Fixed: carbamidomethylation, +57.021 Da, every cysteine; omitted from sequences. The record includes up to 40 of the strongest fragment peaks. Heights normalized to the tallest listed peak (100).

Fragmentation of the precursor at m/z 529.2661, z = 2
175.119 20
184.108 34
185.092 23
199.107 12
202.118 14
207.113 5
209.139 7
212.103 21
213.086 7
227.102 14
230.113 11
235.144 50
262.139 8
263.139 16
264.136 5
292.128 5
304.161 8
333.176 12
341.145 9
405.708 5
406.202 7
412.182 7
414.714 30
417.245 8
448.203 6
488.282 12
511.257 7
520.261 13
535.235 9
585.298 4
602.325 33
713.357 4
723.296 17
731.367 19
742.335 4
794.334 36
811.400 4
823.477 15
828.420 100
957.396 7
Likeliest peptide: QTPENAIER (99%)
Modifications: none | Molecular formula: C43H72N14O17 | Monoisotopic mass: 1056.5200 Da | Precursor mass error: -2.2 ppm | Matched intensity: 58%
Peaks accounted for: y1 = 175.119 | internal TP = 199.107 | a2 = 202.118 | b2-H2O = 212.103 | b2-NH3 = 213.086 | internal PE = 227.102 | b2 = 230.113 | y2 = 304.161 | internal PEN = 341.145 | y7-H2O^2 = 405.708 | y7-NH3^2 = 406.202 | internal PENA = 412.182 | y7^2 = 414.714 | y3 = 417.245 | y4 = 488.282 | precursor-H2O^2 = 520.261 | y5-NH3 = 585.298 | y5 = 602.325 | y6-H2O = 713.357 | y6 = 731.367 | y7-NH3 = 811.400 | y7 = 828.420
Likely interfering peptide: VYAGMSDADK (2+), giving y2 = 262.139 | b2 = 263.139 | y3 = 333.176 | y4 = 448.203 | y5 = 535.235 | y7 = 723.296 | y8 = 794.334 | y9 = 957.396

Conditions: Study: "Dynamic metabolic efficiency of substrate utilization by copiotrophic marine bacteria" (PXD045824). Species in the dataset: Alteromonas macleodii and Ruegeria pomeroyi DSS-3. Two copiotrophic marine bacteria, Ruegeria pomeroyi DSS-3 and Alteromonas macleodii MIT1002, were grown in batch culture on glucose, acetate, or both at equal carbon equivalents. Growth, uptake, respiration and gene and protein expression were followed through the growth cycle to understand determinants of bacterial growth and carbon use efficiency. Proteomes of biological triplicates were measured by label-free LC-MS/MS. For digestion, trypsin was used. Which instrument? Orbitrap Fusion.